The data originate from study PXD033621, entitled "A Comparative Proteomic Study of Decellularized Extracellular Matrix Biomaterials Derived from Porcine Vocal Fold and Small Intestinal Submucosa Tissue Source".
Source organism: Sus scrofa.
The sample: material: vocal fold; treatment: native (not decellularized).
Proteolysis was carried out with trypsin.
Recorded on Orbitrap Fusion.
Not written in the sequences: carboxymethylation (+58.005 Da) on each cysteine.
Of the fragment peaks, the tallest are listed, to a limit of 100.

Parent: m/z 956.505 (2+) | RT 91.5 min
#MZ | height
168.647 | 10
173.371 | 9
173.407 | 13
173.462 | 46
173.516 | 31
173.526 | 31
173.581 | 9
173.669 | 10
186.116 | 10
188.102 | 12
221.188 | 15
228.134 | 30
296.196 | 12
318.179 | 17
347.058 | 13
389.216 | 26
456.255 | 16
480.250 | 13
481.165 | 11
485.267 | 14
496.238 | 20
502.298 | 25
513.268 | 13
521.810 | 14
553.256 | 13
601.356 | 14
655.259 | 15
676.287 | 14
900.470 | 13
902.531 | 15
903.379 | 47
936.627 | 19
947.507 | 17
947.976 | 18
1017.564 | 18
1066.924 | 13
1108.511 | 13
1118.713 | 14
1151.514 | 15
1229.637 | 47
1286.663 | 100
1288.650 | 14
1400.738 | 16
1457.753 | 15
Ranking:
* INLDGLGPDN(deam)TVTVIAGNK	0.98
Modifications: deamidation on N10
Elemental formula: C82H138N22O30
Monoisotopic mass: 1910.9949 Da
Backbone bonds with an ion: 9 of 18
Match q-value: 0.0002
Precursor neutral mass: 1910.995 Da
Residues the ladder does not order: I1-N2, L3-G5, P8-D9, T11-V14, G17-K19
Assigned peaks: 228.134 b2, 318.179 y3, 389.216 y4, 485.267 y5-NH3, 496.238 b5-NH3, 502.298 y5, 513.268 b5, 902.531 y9, 947.507 precursor-H2O^2+, 1017.564 y10, 1229.637 y12, 1286.663 y13